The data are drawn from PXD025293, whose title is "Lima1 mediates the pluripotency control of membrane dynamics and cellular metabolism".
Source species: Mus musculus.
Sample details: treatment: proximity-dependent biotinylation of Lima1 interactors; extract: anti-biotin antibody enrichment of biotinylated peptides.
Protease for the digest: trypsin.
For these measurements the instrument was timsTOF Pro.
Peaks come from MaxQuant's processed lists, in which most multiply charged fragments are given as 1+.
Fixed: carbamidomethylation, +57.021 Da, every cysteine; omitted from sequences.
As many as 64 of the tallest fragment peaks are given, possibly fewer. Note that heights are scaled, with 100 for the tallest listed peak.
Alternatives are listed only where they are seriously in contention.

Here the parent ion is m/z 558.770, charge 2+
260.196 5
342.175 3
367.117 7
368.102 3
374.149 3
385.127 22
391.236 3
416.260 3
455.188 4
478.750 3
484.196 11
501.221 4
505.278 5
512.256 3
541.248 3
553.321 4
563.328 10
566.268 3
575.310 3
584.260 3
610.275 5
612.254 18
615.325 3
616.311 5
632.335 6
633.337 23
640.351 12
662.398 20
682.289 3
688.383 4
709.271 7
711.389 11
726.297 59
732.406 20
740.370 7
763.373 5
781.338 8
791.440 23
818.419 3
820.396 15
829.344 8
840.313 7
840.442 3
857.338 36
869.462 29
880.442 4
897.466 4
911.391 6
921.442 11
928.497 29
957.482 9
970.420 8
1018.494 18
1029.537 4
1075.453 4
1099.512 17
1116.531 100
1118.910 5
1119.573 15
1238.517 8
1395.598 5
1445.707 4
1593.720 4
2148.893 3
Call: CSHVQNMIK
How sure: near certain, 99%
PTMs: only the fixed ones
Cleavages seen: 8 of 8
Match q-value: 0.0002
Observed mass: 1115.525 Da
Cleavage: one end was not made by the enzyme
Explained peaks: 1116.531 is p; 726.297 is b6; 857.338 is b7; 869.462 is y7; 633.337 is y5; 385.127 is b3; 732.406 is y6; 612.254 is b5; 484.196 is b4; 829.344 is a7; 970.420 is b8; 840.313 is b7-NH3; 709.271 is b6-NH3; 367.117 is b3-H2O; 616.311 is y5-NH3; 505.278 is y4; 260.196 is y2; 584.260 is a5; 478.750 is y8 2+; 391.236 is y3; 374.149 is internal QNM; 342.175 is internal VQN